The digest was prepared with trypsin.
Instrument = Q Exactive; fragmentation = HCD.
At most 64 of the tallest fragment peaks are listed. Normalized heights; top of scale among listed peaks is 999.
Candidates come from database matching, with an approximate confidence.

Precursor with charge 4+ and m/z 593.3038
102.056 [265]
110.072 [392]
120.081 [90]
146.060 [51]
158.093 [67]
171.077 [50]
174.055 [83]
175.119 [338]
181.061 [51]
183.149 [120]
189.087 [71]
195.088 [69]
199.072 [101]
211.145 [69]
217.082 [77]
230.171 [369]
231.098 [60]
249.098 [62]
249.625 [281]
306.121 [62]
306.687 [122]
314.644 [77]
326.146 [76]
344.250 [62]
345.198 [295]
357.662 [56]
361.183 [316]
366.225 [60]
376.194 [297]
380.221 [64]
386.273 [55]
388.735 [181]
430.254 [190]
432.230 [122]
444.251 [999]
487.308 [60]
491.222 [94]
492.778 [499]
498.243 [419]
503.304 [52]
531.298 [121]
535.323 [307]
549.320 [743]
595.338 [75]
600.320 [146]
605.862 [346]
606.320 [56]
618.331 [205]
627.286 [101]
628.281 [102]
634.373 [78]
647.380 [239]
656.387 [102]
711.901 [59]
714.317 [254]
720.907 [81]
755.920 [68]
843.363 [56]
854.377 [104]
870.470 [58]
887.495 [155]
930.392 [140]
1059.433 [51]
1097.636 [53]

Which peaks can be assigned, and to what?
102.056 imm(E), 110.072 imm(H), 120.081 imm(F), 158.093 y1-NH3, 175.119 y1, 183.149 internal PL-CO, 189.087 internal ES-CO, 195.088 internal HG, 199.072 internal ES-H2O, 211.145 internal PL, 217.082 internal ES, 230.171 cleaved tag, 231.098 internal TE, 249.625 y4^2+, 306.687 b3^2+, 357.662 y6^2+, 361.183 y3, 380.221 b4^2+, 386.273 b1, 444.251 b5^2+, 492.778 b6^2+, 498.243 y4, 549.320 b7^2+, 595.338 b3-NH3, 605.862 b8^2+, 627.286 y5, 628.281 y11-H2O^2+, 647.380 b9-H2O^2+, 656.387 b9^2+, 711.901 b10-H2O^2+, 714.317 y6, 720.907 b10^2+, 843.363 y7, 870.470 b5-NH3, 887.495 b5, 930.392 y8, 1059.433 y9, 1097.636 b7

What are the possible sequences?
(+229.16)-RPEFQPLLTESESEHGER
Posterior probability: 0.99
Next best: none close

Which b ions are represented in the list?
b1, b3, b4, b5, b6, b7, b8, b9 and b10.

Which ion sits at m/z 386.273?
At m/z 386.273: b1, corresponding to the first residue (R), charge 1+.